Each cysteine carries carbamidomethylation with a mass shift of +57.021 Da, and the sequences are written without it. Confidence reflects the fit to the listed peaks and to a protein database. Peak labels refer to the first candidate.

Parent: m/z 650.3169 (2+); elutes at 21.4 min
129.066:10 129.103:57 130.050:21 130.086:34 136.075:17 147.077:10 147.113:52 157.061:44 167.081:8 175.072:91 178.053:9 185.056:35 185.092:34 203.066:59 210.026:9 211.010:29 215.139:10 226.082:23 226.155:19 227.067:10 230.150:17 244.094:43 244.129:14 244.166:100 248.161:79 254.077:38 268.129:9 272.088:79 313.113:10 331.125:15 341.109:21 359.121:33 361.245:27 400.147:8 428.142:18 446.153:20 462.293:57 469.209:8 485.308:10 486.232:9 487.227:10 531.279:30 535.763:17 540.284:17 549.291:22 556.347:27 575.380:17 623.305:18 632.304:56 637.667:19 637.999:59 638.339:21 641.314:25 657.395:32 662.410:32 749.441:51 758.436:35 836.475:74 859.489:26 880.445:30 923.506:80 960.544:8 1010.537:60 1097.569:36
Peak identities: y1+ +K (147.113), y2+ +T (248.161), y3+ +I (361.245), y4+ +T (462.293), y5+ +I (575.380), y6+ +S (662.410), y7+ +S (749.441), y8+ +S (836.475), y9+ +S (923.506), y10+ +S (1010.537), y11+ +S (1097.569), y11++ (549.291), b2+ +DS (203.066), y1-H2O+ (129.103), y1-NH3+ (130.086), y2-H2O+ (230.150), y11-H2O++ (540.284), b2-H2O+ (185.056), b3-H2O+ (272.088), b4-H2O+ (359.121), b5-H2O+ (446.153), a2+ (175.072), precursor-H2O++ (641.314), int IT (215.139)
Suggested sequence: DSSSSSSSITITK 99%
Formula: C51H90N14O25
Monoisotopic mass: 1298.6202 Da
Share of listed intensity explained: 53%
Bonds covered: 11 of 12
Source protein: Pleckstrin domain-containing protein (gxcX, Q86HN1)
Taxon: Dictyostelium discoideum
Likely also present: KDQNPTTTTTTTTAAAVPK (3+), giving b2+ (244.129), y2+ (244.166), y5+ (485.308), b4+ (486.232), y6+ (556.347), y7+ (657.395), y9+ (859.489), y10+ (960.544)

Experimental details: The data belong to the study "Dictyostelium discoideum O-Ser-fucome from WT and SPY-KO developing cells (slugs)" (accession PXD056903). The biological source of the sample is Dictyostelium discoideum. Conditions of this sample: strain: AX3; genotype: wild type; treatment: immunoprecipitation with anti-O-Ser-fucose antibody; extract: anti-FOS immunoprecipitate. Peptides were generated by digestion with trypsin. The peptide ions were fragmented by HCD; the mass spectrometer was Q Exactive Plus.